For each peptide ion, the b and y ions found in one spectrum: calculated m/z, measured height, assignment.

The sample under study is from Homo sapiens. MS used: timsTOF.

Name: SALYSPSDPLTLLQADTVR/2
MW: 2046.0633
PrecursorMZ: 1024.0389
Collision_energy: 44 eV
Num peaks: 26
272.1605 86 b3
274.1874 57 y2
375.2350 73 y3
435.2238 33 b4
490.2620 56 y4
522.2559 92 b5
561.2991 31 y5
619.3086 45 b6
689.3577 87 y6
706.3406 26 b7
802.4418 100 y7
821.3676 25 b8
915.5258 20 y8
918.4203 23 b9
1016.5735 86 y9
1031.5044 56 b10
1132.5521 84 b11
1226.7103 36 y11
1245.6361 34 b12
1341.7373 41 y12
1358.7202 44 b13
1428.7693 29 y13
1486.7788 19 b14
1525.8220 34 y14
1557.8159 38 b15
1612.8541 36 y15

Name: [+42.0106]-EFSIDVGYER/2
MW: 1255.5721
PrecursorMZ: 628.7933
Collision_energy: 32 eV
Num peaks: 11
304.1616 50 y2
319.1288 45 b2
406.1609 45 b3
467.2249 13 y3
524.2463 66 y4
623.3148 24 y5
634.2719 28 b5
738.3417 100 y6
851.4258 54 y7
938.4578 91 y8
1085.5262 17 y9

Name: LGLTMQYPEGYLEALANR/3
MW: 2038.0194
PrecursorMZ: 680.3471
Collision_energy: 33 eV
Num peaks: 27
237.1452 34 y4^2
284.1969 11 b3
289.1619 24 y2
360.1990 28 y3
385.2445 16 b4
393.7271 24 y7^2
473.2831 18 y4
516.2850 9 b5
544.3202 26 y5
616.8171 32 y11^2
644.3436 18 b6
673.3628 100 y6
698.3488 22 y12^2
762.3781 11 y13^2
786.4468 30 y7
807.4069 17 b7
878.4222 6 y15^2
904.4597 7 b8
949.5101 5 y8
1006.5316 9 y9
1033.5023 18 b9
1090.5238 8 b10
1135.5742 8 y10
1232.6270 4 y11
1253.5870 7 b11
1366.6711 6 b12
1395.6903 6 y12